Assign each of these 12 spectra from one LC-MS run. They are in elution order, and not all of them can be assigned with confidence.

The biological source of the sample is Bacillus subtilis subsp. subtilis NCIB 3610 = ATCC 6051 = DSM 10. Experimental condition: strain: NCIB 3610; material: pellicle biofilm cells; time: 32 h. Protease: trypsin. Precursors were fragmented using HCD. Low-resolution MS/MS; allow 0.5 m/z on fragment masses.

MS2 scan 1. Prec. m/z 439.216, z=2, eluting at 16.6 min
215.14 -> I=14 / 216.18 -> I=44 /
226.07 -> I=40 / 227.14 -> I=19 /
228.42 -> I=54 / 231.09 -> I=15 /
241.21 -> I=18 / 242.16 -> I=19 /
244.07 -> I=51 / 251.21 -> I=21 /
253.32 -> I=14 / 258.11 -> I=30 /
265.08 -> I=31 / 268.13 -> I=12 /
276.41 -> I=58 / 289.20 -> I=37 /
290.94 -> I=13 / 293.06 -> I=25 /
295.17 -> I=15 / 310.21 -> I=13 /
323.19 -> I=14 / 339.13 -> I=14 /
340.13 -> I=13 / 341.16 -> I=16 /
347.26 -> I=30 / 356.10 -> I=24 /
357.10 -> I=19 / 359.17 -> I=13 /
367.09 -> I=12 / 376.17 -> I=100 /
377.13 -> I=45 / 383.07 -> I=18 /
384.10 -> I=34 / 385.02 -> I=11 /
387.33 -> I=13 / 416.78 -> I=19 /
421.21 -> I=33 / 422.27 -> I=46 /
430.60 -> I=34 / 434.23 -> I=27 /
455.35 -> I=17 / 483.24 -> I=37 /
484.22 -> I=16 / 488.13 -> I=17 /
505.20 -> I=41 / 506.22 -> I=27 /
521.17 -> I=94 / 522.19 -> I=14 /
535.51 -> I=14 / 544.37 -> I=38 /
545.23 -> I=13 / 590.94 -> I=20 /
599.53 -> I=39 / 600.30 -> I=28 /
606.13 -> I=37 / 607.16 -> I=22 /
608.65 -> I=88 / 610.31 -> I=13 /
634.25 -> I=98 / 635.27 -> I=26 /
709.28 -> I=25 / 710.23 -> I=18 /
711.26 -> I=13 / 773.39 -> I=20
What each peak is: a2 216.18, b2-H2O 226.07, b2 244.07, y2-H2O 258.11, b3-H2O 339.13, y3 347.26, parent-H2O^2+ 430.60, y4 434.23, y5 521.17, y5 iso1 522.19, y6 634.25, y6 iso1 635.27
Top candidate: NELSSAEK (confidence 98%)
Monoisotopic mass: 876.4189 Da | Intensity explained: 27% | Bonds covered: 4 of 7 | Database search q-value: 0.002

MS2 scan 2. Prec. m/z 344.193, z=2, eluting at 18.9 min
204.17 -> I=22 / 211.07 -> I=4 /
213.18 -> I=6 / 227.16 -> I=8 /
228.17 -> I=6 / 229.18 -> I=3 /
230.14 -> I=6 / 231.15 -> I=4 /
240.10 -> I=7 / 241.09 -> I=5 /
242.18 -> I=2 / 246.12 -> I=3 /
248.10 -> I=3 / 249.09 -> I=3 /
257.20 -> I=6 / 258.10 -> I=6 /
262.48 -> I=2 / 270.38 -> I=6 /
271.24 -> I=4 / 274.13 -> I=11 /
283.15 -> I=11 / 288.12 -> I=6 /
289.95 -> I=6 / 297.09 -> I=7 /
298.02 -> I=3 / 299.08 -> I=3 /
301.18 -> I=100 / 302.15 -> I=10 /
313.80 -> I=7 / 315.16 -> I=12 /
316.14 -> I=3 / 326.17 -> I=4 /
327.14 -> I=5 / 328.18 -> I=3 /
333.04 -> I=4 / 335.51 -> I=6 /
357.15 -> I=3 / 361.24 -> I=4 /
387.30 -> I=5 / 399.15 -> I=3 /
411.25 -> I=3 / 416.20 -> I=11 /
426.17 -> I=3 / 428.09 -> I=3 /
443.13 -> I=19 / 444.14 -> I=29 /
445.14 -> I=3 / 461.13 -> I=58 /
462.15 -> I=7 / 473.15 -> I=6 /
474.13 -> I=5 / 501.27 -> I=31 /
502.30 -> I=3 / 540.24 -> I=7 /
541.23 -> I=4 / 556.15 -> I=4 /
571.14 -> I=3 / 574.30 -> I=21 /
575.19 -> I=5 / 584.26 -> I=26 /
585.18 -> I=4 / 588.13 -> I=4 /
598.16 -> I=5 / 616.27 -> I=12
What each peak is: y2 274.13, b4-H2O 283.15, b4 301.18, y3 387.30, y4 444.14, y4 iso1 445.14, y5 501.27, y5 iso1 502.30, y6 616.27
Top candidate: ADGGLVR (confidence 95%)
Monoisotopic mass: 686.3711 Da | Intensity explained: 34% | Bonds covered: 5 of 6 | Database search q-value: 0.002

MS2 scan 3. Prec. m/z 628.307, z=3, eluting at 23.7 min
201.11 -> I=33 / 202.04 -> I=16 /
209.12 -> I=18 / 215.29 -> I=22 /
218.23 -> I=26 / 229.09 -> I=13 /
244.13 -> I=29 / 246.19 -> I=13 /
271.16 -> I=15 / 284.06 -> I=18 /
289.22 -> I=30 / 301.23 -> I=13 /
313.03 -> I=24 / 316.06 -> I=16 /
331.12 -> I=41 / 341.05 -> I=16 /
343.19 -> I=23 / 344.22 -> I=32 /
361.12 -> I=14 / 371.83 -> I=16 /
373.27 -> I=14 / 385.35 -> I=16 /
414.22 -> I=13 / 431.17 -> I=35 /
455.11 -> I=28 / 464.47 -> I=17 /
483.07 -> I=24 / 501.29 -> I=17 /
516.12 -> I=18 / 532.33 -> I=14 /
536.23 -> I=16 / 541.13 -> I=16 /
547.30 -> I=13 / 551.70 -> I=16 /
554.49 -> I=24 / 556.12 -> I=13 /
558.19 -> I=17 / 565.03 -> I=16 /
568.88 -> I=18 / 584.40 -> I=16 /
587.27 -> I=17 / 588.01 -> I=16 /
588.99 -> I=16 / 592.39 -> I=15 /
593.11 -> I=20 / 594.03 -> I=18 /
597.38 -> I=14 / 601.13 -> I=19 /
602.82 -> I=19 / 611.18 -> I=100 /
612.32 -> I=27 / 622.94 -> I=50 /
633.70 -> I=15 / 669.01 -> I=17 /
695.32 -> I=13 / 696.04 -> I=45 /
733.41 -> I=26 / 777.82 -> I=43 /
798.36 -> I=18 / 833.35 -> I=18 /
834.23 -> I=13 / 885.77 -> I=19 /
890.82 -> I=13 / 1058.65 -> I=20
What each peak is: y2-NH3 201.11, y2 218.23, y3-H2O 271.16, y3 289.22, b3 331.12, y5 547.30, b11^2+ 669.01, y12^2+ 695.32, b12^2+ 733.41, b7-NH3 or b13^2+ 798.36
Top candidate: NSEYHALRHEVEEAAK (confidence 98%)
Monoisotopic mass: 1881.8969 Da | Intensity explained: 17% | Bonds covered: 6 of 15 | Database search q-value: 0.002

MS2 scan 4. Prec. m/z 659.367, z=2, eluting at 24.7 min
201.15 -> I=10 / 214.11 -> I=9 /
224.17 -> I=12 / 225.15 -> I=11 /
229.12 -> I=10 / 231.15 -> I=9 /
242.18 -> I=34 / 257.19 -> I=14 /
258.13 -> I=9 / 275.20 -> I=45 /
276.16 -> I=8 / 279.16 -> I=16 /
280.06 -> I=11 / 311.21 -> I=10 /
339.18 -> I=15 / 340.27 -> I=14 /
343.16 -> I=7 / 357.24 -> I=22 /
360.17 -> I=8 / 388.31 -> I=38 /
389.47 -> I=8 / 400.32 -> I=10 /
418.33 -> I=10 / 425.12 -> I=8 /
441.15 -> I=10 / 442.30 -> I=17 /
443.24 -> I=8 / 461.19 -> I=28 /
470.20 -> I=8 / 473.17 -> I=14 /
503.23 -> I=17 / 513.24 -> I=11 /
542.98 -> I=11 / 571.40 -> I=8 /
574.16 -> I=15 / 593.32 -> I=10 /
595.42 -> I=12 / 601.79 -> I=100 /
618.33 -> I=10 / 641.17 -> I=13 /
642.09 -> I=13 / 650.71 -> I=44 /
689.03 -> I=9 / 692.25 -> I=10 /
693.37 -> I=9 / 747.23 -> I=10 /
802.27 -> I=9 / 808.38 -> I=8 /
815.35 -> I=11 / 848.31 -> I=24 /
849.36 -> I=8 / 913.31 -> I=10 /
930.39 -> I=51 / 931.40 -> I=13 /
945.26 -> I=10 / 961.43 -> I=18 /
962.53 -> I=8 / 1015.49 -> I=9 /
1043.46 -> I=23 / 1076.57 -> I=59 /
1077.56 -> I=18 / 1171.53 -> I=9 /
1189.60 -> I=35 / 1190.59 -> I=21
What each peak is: a2 214.11, b2-H2O 224.17, b2 242.18, y2-H2O 257.19, y2 275.20, b3-H2O 339.18, b3 357.24, y3 388.31, y3 iso1 389.47, y7^2+ 425.12, a4 442.30, b4 470.20, y4 503.23, b5 571.40, y10^2+ 595.42, y5 618.33, parent-H2O^2+ 650.71, y6 747.23, b7 815.35, y7 848.31, y7 iso1 849.36, b8-NH3 913.31, b8 930.39, b8 iso1 931.40, y8 961.43, y8 iso1 962.53, a9 1015.49, b9 1043.46, y9 1076.57, y9 iso1 1077.56, b10 1171.53, y10 1189.60, y10 iso1 1190.59
Top candidate: KLDLTEDDIKK (confidence 99%)
Monoisotopic mass: 1316.7187 Da | Intensity explained: 60% | Bonds covered: 10 of 10 | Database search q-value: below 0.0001

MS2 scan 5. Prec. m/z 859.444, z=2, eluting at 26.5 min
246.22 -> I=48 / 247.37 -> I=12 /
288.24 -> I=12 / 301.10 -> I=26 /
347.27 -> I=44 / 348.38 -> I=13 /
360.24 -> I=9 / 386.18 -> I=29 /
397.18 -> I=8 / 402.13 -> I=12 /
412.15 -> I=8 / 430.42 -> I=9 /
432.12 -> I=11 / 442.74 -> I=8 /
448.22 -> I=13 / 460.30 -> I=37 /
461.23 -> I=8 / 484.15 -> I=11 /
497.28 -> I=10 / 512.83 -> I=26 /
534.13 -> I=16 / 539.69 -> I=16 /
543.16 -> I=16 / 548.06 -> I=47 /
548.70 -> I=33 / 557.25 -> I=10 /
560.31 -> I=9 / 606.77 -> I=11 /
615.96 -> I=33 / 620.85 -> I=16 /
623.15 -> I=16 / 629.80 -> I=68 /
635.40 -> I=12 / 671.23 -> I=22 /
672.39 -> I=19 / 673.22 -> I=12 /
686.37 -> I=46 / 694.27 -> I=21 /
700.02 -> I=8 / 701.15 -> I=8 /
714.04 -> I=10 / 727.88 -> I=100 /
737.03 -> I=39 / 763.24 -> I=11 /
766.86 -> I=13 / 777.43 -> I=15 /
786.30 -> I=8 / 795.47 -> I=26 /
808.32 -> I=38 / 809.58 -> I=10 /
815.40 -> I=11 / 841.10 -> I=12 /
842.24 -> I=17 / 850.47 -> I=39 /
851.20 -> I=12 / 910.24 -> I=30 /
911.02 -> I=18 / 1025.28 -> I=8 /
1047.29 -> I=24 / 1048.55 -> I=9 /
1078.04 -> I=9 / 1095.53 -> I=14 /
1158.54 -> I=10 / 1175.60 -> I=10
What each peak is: y2 246.22, b3 301.10, y3 347.27, a4 386.18, b4-NH3 397.18, y7^2+ 412.15, y4 460.30, y4 iso1 461.23, b5 543.16, y5 623.15, b11^2+ 629.80, b6 671.23, b12^2+ 686.37, y6 694.27, b13^2+ 737.03, y13^2+ 766.86, y14^2+ 795.47, b7 808.32, parent-H2O^2+ 850.47, y8 910.24, y9 1047.29, b10 1095.53, y10-NH3 1158.54, y10 1175.60
Top candidate: KGDIEQHSEAYLTVK (confidence 99%)
Monoisotopic mass: 1716.8683 Da | Intensity explained: 50% | Bonds covered: 12 of 14 | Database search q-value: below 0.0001

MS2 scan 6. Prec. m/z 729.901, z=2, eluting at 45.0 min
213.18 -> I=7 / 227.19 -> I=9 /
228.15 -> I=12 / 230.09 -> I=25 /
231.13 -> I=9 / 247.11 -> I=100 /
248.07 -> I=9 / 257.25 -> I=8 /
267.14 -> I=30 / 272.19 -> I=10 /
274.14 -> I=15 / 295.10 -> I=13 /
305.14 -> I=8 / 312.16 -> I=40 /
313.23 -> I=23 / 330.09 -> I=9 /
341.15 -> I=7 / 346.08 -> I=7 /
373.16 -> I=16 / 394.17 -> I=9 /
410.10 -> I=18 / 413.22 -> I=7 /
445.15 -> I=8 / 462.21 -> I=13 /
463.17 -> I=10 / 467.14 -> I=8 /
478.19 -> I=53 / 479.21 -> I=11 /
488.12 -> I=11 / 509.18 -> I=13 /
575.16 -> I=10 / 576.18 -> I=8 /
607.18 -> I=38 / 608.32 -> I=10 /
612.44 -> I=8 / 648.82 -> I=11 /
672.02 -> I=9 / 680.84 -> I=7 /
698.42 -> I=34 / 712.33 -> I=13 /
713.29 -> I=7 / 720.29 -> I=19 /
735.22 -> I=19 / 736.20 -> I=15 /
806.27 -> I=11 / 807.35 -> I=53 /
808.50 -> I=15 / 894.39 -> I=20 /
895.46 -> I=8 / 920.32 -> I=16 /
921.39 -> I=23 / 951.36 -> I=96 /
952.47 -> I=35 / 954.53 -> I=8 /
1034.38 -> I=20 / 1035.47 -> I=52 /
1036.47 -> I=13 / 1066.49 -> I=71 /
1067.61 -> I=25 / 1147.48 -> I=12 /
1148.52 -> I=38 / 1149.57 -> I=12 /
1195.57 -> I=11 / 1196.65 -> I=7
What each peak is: y2 274.14, b3 312.16, y4-NH3 445.15, y4 462.21, y5 575.16, y12^2+ 680.84, y6 735.22, y7 806.27, y8 920.32, y9 1034.38, y10 1147.48
Top candidate: VVILNNAC[+57.0215]LGMVR (confidence 90%)
Monoisotopic mass: 1457.7847 Da | Intensity explained: 13% | Bonds covered: 9 of 12 | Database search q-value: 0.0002

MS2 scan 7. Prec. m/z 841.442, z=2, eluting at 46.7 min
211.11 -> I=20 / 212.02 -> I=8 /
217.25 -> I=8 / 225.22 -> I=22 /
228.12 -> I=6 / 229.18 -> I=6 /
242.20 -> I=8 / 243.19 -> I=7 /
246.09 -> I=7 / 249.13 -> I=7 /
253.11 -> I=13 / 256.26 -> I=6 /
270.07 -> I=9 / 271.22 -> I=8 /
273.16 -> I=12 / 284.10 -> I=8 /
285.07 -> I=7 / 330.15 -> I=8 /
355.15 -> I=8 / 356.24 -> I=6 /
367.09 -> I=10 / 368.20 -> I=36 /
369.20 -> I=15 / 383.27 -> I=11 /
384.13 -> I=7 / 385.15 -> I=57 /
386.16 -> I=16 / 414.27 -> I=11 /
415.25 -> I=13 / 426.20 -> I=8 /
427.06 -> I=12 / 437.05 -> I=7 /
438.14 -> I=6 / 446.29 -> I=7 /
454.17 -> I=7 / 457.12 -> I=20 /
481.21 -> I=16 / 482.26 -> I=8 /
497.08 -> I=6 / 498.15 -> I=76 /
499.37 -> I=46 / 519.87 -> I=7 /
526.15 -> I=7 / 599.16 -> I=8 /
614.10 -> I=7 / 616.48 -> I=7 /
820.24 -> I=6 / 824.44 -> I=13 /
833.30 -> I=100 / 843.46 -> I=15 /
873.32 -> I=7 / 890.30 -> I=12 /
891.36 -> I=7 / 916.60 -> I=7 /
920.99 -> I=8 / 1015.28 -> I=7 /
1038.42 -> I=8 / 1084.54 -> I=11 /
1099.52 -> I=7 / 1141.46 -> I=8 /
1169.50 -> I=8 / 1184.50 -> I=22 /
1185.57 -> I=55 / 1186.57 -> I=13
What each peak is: a2 242.20, b2-NH3 253.11, b2 270.07, a3 355.15, y3-H2O 367.09, y3-NH3 368.20, b3 383.27, y3 385.15, y3 iso1 386.16, b4-NH3 481.21, y4-NH3 497.08, b4 498.15, b5 599.16, parent-NH3^2+ 833.30, b7-NH3 873.32, b7 890.30, b7 iso1 891.36, y9 1184.50
Top candidate: RLIDTYQFMEPLR (confidence 99%)
Monoisotopic mass: 1680.8658 Da | Intensity explained: 46% | Bonds covered: 6 of 12 | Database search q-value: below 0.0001

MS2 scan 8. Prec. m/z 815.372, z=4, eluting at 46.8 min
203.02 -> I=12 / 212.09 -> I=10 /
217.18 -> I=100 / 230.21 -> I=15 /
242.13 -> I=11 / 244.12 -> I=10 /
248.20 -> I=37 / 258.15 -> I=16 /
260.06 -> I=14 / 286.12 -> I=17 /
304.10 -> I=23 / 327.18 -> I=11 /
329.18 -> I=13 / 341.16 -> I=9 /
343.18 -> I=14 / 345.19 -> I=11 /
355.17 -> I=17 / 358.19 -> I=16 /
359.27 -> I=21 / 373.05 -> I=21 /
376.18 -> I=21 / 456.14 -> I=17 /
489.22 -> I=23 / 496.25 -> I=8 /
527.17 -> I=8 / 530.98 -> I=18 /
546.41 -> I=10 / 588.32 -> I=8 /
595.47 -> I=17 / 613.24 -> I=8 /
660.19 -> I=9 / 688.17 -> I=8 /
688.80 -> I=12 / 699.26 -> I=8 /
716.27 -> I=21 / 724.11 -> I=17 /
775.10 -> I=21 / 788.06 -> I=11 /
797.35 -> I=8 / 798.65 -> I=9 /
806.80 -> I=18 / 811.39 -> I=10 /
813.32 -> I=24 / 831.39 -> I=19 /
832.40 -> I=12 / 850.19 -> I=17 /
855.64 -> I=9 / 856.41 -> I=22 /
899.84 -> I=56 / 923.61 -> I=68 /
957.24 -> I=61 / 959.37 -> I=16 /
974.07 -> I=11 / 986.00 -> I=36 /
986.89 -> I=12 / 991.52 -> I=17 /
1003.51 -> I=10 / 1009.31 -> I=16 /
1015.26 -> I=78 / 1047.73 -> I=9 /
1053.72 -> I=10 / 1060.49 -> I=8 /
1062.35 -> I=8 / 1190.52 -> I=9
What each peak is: b2 217.18, y2 248.20, b3 304.10, y3-H2O 358.19, b4-H2O 373.05, y3 376.18, y4 489.22, y9^2+ 530.98, y5 588.32, y10^2+ 595.47, y6 716.27, y14^2+ 788.06, y21^3+ or y7-H2O 813.32, y7 831.39, y7 iso1 832.40, y23^3+ 899.84, y8 959.37, y26^3+ 986.00, y27^3+ 1015.26, y9 1060.49
Top candidate: TDSSTAMQDMREEAMQAADETKDQVLQTK (confidence 99%)
Monoisotopic mass: 3257.4486 Da | Intensity explained: 47% | Bonds covered: 13 of 28 | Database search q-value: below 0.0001

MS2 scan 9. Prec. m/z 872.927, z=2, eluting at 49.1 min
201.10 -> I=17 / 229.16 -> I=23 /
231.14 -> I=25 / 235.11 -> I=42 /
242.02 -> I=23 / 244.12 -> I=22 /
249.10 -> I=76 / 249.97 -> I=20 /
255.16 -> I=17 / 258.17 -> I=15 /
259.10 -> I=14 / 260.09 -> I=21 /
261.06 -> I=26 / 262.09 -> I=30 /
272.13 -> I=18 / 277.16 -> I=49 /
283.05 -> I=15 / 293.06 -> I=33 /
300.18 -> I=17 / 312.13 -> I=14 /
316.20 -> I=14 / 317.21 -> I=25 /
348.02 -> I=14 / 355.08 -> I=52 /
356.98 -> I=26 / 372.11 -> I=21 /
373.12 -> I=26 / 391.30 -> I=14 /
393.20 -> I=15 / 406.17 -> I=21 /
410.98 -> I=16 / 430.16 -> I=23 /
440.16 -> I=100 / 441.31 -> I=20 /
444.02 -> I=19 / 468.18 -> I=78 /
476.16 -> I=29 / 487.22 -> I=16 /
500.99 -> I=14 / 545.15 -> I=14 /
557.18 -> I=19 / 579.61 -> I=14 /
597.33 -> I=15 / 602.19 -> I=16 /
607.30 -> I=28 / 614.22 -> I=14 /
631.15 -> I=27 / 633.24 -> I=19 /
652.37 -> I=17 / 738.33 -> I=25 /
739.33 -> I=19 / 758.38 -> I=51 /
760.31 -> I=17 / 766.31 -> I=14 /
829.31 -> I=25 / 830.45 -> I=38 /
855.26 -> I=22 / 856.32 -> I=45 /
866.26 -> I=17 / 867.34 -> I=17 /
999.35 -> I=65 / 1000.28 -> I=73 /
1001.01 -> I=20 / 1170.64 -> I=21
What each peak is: y2-H2O 244.12, a2 249.10, y2 262.09, b2 277.16, b3-H2O 372.11, y3 393.20, b4-H2O 487.22, b6 633.24, y5 652.37, y8 999.35
Top candidate: EFLDAGIPHLQMMKD (confidence 90%)
Monoisotopic mass: 1743.8324 Da | Intensity explained: 19% | Bonds covered: 6 of 14 | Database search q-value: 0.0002

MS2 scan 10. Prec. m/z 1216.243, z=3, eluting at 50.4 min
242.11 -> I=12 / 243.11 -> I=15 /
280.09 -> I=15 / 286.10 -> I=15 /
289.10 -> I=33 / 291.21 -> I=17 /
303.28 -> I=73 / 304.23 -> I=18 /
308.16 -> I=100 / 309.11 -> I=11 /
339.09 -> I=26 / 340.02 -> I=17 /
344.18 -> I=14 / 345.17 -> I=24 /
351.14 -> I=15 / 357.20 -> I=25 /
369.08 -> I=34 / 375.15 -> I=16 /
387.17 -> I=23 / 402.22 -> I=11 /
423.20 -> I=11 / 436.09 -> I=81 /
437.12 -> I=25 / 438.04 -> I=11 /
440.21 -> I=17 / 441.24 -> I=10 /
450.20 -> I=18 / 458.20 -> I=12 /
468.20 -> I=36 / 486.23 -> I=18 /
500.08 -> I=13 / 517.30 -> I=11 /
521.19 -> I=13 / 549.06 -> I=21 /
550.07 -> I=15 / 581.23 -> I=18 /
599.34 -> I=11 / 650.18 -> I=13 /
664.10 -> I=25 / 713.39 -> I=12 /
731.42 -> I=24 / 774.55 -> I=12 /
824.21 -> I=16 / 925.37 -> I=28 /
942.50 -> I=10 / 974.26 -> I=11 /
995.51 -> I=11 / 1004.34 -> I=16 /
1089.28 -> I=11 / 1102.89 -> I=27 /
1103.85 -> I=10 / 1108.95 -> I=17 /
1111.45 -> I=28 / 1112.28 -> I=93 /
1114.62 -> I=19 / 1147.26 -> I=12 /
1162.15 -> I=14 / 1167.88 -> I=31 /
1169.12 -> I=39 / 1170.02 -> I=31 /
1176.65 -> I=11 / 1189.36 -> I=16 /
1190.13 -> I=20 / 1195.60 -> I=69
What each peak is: a2 280.09, y2-NH3 286.10, y2 303.28, b2 308.16, b3 436.09, b3 iso1 437.12, b4 549.06, b5 664.10, y6-H2O or b12^2+ 713.39, y6 731.42, y13^2+ 774.55, y9 1004.34, y18^2+ 1111.45, b9 1112.28, y19^2+ 1169.12, b19^2+ 1176.65
Top candidate: FC[+57.0215]QLDTM[+15.9949]VTVVDANRFWHDYQSGESLLDRK (confidence 90%)
Monoisotopic mass: 3645.6981 Da | Intensity explained: 40% | Bonds covered: 12 of 29 | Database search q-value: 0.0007

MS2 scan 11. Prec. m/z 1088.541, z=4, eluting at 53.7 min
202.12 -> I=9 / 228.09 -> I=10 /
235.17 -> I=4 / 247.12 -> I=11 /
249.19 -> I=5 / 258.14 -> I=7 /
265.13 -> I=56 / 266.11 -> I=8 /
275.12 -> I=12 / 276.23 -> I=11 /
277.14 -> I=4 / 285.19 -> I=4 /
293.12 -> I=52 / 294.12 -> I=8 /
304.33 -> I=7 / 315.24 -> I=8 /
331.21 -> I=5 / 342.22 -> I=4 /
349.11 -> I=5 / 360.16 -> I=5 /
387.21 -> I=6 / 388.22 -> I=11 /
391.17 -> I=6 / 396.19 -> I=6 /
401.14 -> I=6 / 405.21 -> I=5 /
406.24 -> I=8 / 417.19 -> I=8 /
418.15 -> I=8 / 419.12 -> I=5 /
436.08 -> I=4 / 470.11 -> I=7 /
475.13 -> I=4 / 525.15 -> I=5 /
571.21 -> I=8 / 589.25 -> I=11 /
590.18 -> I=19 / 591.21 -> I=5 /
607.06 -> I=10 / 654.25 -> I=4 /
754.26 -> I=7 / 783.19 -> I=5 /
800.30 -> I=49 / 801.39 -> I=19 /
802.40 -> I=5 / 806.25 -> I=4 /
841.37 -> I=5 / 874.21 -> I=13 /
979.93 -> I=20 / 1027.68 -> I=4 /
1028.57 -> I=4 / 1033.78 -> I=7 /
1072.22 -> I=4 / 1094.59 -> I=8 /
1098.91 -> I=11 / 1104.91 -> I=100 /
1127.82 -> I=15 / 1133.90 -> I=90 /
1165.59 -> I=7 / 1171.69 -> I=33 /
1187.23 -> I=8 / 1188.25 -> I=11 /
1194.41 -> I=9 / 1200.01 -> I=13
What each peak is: a2 265.13, b2-H2O 275.12, b2 293.12, b3-H2O or y3-NH3 388.22, y3 405.21, b3 406.24, b5-H2O 589.25, y5 590.18, y5 iso1 591.21, b5 607.06, b6 754.26, y7 800.30, y7 iso1 801.39, b7 841.37, y17^2+ 979.93, b20^2+ 1133.90, y21^2+ 1187.23, y32^3+ 1200.01
Top candidate: EYINSFSLSPDEQHFIASVTKPDRPSELYSIPLGQEEK (confidence 90%)
Monoisotopic mass: 4350.1332 Da | Intensity explained: 48% | Bonds covered: 11 of 37 | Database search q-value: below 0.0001

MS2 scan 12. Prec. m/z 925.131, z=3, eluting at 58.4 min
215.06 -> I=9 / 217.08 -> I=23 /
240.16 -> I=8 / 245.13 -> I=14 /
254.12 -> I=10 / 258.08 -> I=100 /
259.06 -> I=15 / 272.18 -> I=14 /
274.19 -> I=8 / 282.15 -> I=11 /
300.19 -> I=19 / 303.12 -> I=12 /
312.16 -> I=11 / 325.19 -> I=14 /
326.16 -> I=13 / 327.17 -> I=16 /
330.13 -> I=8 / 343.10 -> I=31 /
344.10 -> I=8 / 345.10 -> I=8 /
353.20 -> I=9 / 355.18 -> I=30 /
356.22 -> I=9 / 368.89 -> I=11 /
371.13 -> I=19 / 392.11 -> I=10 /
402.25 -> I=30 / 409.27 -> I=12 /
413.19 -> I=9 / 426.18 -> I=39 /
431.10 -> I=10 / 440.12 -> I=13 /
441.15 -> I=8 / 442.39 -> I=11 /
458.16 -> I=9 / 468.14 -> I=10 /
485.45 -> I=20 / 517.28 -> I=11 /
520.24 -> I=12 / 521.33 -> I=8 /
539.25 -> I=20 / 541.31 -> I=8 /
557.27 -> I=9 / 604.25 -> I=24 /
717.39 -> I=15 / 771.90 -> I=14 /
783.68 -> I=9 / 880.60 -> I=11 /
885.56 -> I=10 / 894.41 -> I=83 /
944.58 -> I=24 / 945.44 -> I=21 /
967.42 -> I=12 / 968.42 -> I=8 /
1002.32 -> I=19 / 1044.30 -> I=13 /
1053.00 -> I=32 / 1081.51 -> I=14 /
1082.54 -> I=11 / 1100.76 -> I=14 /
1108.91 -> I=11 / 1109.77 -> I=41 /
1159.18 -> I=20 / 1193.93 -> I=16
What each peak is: b3 258.08, y2 303.12, b4-H2O 353.20, b4 371.13, y3 402.25, b5 458.16, y4 517.28, b6-H2O 539.25, y9^2+ 541.31, b6 557.27, y5 604.25, y6 717.39, y13^2+ 771.90, y7 880.60, y15^2+ 894.41, y16^2+ 944.58, y8 967.42, y8 iso1 968.42, y9 1081.51, y9 iso1 1082.54, y19^2+ 1108.91
Top candidate: ADAISVLTDTPFFQGENSYLSDVKR (confidence 70%) / ADALSVLTDTPFFQGENSYLSDVKR (confidence 30%)
Leucine and isoleucine cannot be told apart here.